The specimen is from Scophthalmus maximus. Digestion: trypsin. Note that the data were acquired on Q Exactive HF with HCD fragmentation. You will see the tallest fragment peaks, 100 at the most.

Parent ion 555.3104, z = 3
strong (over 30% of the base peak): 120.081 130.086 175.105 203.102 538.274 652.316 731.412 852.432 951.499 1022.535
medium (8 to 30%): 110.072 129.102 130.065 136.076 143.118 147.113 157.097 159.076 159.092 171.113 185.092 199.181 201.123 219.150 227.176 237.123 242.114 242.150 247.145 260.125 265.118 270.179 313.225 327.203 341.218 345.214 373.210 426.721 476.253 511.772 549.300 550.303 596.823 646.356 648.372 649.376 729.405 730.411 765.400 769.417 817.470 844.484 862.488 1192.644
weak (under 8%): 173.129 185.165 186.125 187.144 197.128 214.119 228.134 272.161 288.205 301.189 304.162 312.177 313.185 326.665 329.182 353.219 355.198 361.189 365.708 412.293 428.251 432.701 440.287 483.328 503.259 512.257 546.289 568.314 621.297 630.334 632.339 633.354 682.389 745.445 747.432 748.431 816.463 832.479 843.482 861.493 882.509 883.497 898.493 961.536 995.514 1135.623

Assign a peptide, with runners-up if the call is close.
TTGLVGLAVSLNPHER
Posterior probability: 0.99
Could also be: none

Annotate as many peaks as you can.
y(2)	304.162
y(4)	538.274
y(5)	652.316
y(5)²⁺	326.665
y(6)	765.400
y(7)	852.432
y(7)²⁺	426.721
y(8)	951.499
y(8)²⁺	476.253
y(9)	1022.535
y(9)²⁺	511.772
y(10)	1135.623
y(10)²⁺	568.314
y(11)	1192.644
y(11)²⁺	596.823
y(12)²⁺	646.356
y(14)²⁺	731.412
b(2)	203.102
b(3)	260.125
b(4)	373.210
y(9)-NH3²⁺	503.259
b(2)-H2O	185.092
b(3)-H2O	242.114
b(4)-H2O	355.198
a(2)	175.105
a(4)	345.214
precursor-H2O³⁺	549.300
int(VG-CO)	129.102
int(GL-CO)	143.118
int(VG)	157.097
int(TG)	159.076
int(GL)	171.113
int(SL-CO)	173.129
int(SL)	201.123
int(LN)	228.134
int(GLA)	242.150
int(GLV)	270.179
int(TGL)	272.161
int(GLVG)	327.203
int(VGLA)	341.218
Imm-H	110.072

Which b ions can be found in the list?
b2, b3 and b4.

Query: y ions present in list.
y2, y4, y5, y6, y7, y8, y9, y10, y11, y12 and y14.